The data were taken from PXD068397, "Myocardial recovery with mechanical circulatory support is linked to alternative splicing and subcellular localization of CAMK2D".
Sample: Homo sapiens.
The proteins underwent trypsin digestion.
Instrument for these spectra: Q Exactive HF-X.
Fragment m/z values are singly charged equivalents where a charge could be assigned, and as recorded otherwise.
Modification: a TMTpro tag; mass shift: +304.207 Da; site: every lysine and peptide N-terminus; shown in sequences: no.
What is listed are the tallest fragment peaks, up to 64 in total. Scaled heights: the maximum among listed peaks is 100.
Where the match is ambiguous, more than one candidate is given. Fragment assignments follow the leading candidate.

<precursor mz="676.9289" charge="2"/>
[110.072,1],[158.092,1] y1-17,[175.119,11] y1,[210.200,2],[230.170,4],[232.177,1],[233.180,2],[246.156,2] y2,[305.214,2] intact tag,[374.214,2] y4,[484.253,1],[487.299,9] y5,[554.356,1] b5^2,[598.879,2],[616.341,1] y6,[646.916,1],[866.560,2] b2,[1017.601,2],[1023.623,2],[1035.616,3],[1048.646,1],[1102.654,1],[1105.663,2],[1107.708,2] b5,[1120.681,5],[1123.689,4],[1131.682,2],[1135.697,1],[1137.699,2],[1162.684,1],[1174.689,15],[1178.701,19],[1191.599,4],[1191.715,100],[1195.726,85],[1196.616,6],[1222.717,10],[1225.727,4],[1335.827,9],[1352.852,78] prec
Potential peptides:
* KELGAAR, probability 0.90
PTMs: only the fixed ones; Molecular formula: C47[13C]14H107N13[15N]4O16; Theoretical neutral mass: 1351.8433 Da; Precursor error: -0.0 ppm; Matched intensity: 27%; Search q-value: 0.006; Protein: Nuclear cap-binding protein subunit 3 (NCBP3, Q53F19); Position in protein: 269-275; Protein's organism: Homo sapiens; Measured neutral mass: 1351.843 Da